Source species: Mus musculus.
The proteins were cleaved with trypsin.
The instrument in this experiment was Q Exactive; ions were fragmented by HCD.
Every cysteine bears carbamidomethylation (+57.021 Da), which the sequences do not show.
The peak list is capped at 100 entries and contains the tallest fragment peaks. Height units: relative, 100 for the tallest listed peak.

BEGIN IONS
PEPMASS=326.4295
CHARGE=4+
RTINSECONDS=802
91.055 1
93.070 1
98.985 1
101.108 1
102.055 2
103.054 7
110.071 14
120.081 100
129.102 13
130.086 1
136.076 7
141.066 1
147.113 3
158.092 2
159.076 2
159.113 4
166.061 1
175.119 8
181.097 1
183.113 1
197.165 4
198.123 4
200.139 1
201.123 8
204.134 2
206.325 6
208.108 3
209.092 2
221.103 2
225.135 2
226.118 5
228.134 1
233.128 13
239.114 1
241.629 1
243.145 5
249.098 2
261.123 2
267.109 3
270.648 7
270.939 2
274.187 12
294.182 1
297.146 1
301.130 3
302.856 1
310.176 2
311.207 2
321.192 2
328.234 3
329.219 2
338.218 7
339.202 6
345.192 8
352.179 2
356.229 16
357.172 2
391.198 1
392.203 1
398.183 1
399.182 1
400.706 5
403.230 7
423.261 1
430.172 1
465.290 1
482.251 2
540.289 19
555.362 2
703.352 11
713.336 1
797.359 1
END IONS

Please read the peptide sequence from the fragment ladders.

A precursor at m/z 326.4295 with charge 4+ means a neutral mass of 1301.689 Da.

y series, C-terminal residue first, counted from water plus a proton (19.018):
y1 175.119: +156.101 = R
y2 274.187: +99.068 = V
y3 403.230: +129.043 = E
y4 540.289: +137.059 = H
y5 703.352: +163.063 = Y
From the final y ion to the full peptide (MH+): 599.34 = a stretch that the mass alone does not identify

b series (read from the N-terminus; start 1.007, a proton):
b2 243.145: +242.138 = perhaps E + L/I, or K + N (order unknown)
b3 356.229: +113.084 = L/I

The complement of y 703.352 lies 244.12 from b 356.229: perhaps F + P, or L/I + M (order unknown)

The steps fix <gap 242.138>L<gap 244.12>YHEVR, where a mass stands for residues that they leave open. Any L could be I.

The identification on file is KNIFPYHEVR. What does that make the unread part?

Gap 242.138 -> KN (242.138)
Gap 244.12 -> FP (244.121)
Whole peptide: calculated 1301.688 Da, measured 1301.689.

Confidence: 99%
Matched peaks: 101.11: a1+; 102.06: imm E; 110.07: imm H; 120.08: imm F; 136.08: imm Y; 158.09: y1-NH3+; 175.12: y1+; 200.14: internal NI-CO; 225.14: b2-H2O+; 226.12: b2-NH3+; 228.13: internal NI; 233.13: internal PY-CO; 239.11: internal HE-CO; 243.15: b2+; 249.10: internal HE-H2O; 261.12: internal PY; 267.11: internal HE; 270.65: y4++; 274.19: y2+; 301.13: internal YH; 328.23: a3+; 338.22: b3-H2O+; 339.20: b3-NH3+; 352.18: y5++; 356.23: b3+; 392.20: y9+++; 398.18: internal PYH; 400.71: y6++; 403.23: y3+; 430.17: internal YHE; 540.29: y4+; 703.35: y5+